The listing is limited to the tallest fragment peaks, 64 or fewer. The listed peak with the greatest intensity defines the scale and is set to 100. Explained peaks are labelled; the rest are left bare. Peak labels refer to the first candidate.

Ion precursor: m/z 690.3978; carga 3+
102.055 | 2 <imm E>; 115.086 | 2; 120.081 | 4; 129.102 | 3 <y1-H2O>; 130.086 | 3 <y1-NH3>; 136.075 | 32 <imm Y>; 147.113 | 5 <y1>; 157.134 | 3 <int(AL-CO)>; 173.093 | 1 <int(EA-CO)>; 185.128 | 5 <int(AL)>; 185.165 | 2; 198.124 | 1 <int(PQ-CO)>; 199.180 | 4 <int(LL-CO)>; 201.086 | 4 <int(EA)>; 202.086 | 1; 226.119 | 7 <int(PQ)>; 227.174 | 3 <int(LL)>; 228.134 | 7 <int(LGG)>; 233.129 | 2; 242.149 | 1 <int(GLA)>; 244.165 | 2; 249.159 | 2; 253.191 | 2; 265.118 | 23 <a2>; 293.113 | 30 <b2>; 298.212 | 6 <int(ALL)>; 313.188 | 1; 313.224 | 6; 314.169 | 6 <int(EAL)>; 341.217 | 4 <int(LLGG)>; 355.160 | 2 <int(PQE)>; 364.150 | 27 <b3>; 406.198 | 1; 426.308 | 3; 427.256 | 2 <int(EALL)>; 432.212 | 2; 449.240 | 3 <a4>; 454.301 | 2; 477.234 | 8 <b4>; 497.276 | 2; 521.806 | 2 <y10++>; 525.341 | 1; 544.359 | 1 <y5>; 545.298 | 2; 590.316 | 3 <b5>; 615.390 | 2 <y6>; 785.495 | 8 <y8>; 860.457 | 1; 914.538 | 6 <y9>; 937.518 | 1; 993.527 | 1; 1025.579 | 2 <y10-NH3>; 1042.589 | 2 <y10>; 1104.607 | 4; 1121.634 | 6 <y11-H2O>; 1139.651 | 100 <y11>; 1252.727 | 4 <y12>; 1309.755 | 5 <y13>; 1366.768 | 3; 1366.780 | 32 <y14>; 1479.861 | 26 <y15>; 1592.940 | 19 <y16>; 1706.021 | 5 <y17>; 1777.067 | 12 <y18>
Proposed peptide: YEALLLGGLPQEGLARAGIK
ID confidence: 99%
Formula: C94H157N25O27; Theoretical neutral mass: 2068.1681 Da; Mass error: +1.7 ppm; Bond coverage: 14 of 19; Order not shown by the fragments: Y1-E2, G13-L14, R16-I19

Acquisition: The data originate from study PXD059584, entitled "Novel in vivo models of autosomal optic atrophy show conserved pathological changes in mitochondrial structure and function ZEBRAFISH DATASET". The sample material stems from Danio rerio. Experimental condition: material: larval heads. Proteolytic enzyme: trypsin. Run on Q Exactive. Multiply charged fragments may be listed at their singly charged m/z, since the data were charge-deconvoluted.